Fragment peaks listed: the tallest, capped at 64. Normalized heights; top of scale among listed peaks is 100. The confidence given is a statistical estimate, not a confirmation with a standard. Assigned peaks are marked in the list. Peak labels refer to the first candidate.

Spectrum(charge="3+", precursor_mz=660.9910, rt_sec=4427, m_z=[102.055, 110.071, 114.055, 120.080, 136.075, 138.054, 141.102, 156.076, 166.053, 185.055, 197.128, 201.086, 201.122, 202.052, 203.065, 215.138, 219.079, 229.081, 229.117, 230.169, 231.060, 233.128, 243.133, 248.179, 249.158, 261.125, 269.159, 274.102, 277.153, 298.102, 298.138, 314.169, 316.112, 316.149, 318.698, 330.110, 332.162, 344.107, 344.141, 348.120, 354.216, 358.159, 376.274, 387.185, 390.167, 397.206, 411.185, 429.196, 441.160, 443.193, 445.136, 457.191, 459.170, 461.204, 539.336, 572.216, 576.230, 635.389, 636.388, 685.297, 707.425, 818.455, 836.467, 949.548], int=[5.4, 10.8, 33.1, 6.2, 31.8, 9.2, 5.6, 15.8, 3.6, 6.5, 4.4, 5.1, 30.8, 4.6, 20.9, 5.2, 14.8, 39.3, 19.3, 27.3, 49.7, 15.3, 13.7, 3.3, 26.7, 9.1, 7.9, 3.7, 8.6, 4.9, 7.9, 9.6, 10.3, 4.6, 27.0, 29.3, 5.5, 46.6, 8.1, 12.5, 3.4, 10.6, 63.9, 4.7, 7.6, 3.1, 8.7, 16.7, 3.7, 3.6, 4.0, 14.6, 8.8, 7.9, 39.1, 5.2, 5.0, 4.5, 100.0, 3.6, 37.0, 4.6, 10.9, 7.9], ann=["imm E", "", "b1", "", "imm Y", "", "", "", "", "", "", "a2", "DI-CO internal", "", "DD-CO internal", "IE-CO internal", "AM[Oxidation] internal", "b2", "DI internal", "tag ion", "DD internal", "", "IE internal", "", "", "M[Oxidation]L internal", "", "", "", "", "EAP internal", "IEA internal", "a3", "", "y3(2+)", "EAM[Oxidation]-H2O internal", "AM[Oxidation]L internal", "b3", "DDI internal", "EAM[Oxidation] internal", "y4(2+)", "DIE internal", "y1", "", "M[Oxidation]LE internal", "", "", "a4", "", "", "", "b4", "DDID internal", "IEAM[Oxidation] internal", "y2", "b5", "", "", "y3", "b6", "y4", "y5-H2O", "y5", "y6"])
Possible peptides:
1) [Acetyl]-ADDIDIEAM[Oxidation]LEAPYK[TMT6plex] [99%]
Modified residues: acetylation on the N-terminus, oxidation on M9 and a TMT 6/10/11-plex tag on K15
Elemental formula: C84[13C]4H138N17[15N]O31S
Precursor mass error: -4.5 ppm
Explained intensity: 82%
Cleavages seen: 12 of 14
Source protein: RNA-binding protein 39 (Rbm39, Q8VH51)

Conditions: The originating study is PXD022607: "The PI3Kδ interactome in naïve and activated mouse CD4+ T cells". Material from Mus musculus was analysed. The sample: material: CD4+ T cell blasts; extract: streptavidin affinity purification; mixed: p110δ-AviTag vs control pull-down, unstimulated vs TCR-stimulated. Proteins were digested with trypsin. Fragmentation: HCD; instrument: Q Exactive Plus.